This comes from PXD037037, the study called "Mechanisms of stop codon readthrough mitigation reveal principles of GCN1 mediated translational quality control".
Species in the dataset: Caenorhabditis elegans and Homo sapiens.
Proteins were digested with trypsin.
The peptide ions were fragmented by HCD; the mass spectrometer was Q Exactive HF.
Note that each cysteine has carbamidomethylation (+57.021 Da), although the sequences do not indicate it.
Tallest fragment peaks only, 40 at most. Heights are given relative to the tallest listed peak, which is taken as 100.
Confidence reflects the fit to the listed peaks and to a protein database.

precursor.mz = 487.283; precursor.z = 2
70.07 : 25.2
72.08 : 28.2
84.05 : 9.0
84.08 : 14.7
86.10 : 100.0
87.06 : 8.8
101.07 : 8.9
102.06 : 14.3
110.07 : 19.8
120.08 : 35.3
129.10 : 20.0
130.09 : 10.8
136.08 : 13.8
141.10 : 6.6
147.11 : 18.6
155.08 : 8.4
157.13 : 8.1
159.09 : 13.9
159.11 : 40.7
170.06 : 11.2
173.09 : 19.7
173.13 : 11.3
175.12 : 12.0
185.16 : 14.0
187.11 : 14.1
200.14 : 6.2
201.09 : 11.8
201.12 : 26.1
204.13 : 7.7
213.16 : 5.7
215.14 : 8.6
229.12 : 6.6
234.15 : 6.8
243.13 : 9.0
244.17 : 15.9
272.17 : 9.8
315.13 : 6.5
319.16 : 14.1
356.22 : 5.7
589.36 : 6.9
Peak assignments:
  147.11 y1 +K
  204.13 y2 +G
  319.16 y3 +N(+0.98)
  187.11 b2 +SV
  129.10 y1-H2O
  130.09 y1-NH3
  159.11 a2
  356.22 int. ELL
  72.08 immonium V
  84.05 immonium E-H2O
  84.08 immonium K-NH3
  86.10 immonium L/I
  102.06 immonium E
Top hit: SVELLIN(+0.98)GK 50%; EAALLELSK 15%